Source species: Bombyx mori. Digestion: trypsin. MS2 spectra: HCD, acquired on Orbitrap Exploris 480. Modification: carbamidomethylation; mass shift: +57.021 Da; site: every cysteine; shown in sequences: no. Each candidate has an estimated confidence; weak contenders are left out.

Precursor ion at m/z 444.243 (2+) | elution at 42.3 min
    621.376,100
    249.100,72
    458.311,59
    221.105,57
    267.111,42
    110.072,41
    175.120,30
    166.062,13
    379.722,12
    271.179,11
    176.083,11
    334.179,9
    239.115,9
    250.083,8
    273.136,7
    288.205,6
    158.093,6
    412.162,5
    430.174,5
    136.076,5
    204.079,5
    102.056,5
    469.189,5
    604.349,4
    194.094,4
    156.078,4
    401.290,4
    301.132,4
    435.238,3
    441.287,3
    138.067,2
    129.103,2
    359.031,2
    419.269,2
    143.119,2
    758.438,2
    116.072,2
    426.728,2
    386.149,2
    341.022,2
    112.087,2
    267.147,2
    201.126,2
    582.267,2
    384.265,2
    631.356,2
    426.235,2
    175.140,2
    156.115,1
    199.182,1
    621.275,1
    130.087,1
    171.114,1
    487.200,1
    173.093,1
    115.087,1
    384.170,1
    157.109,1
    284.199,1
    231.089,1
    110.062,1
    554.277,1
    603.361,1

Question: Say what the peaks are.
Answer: 175.120 y1 +R | 288.205 y2 +I | 401.290 y3 +L | 458.311 y4 +G | 621.376 y5 +Y | 758.438 y6 +H | 379.722 y6^2 | 267.111 b2 +EH | 430.174 b3 +Y | 487.200 b4 +G | 157.109 y1-H2O | 158.093 y1-NH3 | 271.179 y2-NH3 | 384.265 y3-NH3 | 441.287 y4-NH3 | 604.349 y5-NH3 | 249.100 b2-H2O | 412.162 b3-H2O | 469.189 b4-H2O | 582.267 b5-H2O | 102.056 a1 | 239.115 a2 | 435.238 prec-H2O^2 | 143.119 internal GL-CO | 171.114 internal GL | 273.136 internal HY-CO | 284.199 internal GLI | 301.132 internal HY | 334.179 internal YGL | 110.072 imm(H) | 112.087 imm(R-NH3) | 136.076 imm(Y)

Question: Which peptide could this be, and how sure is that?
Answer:
- EHYGLIR (prob. 99%)

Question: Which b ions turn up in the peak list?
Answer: b2, b3 and b4.

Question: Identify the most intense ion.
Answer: Peak at m/z 621.376, assigned y5: the last 5 residues (YGLIR), charge 1+.

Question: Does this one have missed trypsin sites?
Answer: There are none.